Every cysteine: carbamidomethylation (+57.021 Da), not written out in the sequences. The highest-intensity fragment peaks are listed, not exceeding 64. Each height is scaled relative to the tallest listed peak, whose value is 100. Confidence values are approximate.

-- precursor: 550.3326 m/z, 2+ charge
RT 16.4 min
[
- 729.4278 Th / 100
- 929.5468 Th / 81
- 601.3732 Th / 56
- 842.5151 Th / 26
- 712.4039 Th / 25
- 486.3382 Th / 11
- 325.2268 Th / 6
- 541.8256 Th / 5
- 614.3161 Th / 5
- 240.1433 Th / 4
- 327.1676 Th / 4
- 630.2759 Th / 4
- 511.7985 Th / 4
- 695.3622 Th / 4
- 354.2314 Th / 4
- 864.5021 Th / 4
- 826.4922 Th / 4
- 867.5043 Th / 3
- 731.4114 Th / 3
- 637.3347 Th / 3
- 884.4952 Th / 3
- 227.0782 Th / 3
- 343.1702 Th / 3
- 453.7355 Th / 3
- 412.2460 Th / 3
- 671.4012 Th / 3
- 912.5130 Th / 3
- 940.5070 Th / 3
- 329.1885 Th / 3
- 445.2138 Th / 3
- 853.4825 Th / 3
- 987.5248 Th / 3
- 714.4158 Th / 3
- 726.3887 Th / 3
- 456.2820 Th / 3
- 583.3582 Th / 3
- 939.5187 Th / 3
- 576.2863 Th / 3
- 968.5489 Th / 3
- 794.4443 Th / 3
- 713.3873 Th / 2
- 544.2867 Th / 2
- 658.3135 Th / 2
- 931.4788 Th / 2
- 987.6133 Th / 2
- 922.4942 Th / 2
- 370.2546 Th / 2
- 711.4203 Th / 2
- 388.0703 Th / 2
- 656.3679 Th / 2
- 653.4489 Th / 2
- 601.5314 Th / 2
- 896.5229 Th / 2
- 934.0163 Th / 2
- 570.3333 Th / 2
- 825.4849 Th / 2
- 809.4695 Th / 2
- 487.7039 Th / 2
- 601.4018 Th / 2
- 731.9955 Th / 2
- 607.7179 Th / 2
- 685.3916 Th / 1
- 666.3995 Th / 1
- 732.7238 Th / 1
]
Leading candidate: GLSLQDVIVR (0.99)
Mods: none | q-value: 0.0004 | Residues the ladder does not order: G1-L2, I8-R10
What each peak is:
729.4278  y6
929.5468  y8
601.3732  y5
842.5151  y7
712.4039  y6-17
486.3382  y4
541.8256  p-17^2
614.3161  b6
912.5130  y8-17
583.3582  y5-18
713.3873  b7
711.4203  y6-18
825.4849  y7-17
685.3916  a7

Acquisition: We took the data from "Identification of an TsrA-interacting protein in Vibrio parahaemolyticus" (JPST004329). The sample: organism: Vibrio parahaemolyticus; strain: RIMD2210633. Digestion protease: trypsin.